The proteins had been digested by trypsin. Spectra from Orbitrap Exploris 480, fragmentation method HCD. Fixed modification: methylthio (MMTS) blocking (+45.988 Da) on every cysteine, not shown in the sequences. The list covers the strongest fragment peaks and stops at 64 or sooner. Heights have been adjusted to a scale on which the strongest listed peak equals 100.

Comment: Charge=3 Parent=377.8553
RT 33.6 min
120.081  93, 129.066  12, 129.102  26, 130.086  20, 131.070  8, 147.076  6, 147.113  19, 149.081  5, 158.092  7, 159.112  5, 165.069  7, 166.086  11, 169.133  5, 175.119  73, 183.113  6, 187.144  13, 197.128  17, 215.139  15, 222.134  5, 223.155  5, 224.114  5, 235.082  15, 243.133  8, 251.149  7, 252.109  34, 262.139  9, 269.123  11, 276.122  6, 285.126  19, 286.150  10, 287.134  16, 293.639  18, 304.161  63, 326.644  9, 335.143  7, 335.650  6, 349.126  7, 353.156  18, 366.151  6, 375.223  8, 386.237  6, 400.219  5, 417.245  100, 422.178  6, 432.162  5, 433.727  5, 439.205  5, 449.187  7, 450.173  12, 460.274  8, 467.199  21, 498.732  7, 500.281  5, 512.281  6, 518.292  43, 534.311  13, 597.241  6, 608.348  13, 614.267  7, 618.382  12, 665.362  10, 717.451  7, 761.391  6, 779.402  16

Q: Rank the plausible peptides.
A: TNHNFTIER, 0.99

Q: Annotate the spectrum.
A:
120.081 imm. F
158.092 y1-NH3
175.119 y1
187.144 int(TI-CO)
197.128 int(TI-H2O)
215.139 int(TI)
224.114 int(NH-CO)
243.133 int(IE)
252.109 int(NH)
286.150 y2-H2O
287.134 y2-NH3
304.161 y2
335.143 b3-H2O
353.156 b3
366.151 int(NHN)
400.219 y3-NH3
417.245 y3
439.205 a4
449.187 b4-H2O
450.173 b4-NH3
467.199 b4
500.281 y4-H2O
518.292 y4
597.241 b5-NH3
614.267 b5
665.362 y5
761.391 y6-H2O
779.402 y6